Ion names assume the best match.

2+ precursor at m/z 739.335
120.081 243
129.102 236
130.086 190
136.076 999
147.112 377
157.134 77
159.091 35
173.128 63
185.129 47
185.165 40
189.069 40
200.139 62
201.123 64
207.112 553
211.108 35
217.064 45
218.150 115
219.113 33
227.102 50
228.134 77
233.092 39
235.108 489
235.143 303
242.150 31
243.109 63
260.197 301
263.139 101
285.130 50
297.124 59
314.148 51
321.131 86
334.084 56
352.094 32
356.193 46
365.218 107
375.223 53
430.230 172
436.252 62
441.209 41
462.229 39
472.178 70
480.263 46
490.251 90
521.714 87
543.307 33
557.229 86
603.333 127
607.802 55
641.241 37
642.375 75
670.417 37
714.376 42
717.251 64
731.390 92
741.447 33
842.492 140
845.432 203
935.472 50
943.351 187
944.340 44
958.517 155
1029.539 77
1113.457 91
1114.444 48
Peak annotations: y1 +K (147.112) | y2 +A (218.150) | y3 +F (365.218) | y4 +A (436.252) | y9 (935.472) | b2 +M[+15.9949]S[-18.0106] (217.064) | b6 (717.251) | b8 +PE (943.351) | b10 +VA (1113.457) | y1-H2O (129.102) | y1-NH3 (130.086) | y2-H2O (200.139) | y2-NH3 (201.123) | a2 (189.069) | imm F (120.081) | imm Y (136.076)
Peptide matches:
1) M[+15.9949]S[-18.0106]YYSSPEVAFAK (0.75)
Measured neutral mass: 1476.655 Da

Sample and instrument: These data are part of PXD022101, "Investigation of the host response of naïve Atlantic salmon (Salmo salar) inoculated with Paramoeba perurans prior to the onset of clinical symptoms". The sample is from Salmo salar. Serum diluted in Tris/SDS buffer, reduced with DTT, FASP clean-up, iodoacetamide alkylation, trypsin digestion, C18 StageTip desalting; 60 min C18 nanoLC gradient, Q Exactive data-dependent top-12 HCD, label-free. The peptides come from proteins digested with trypsin. Fragmentation was carried out by HCD, with Q Exactive as the instrument.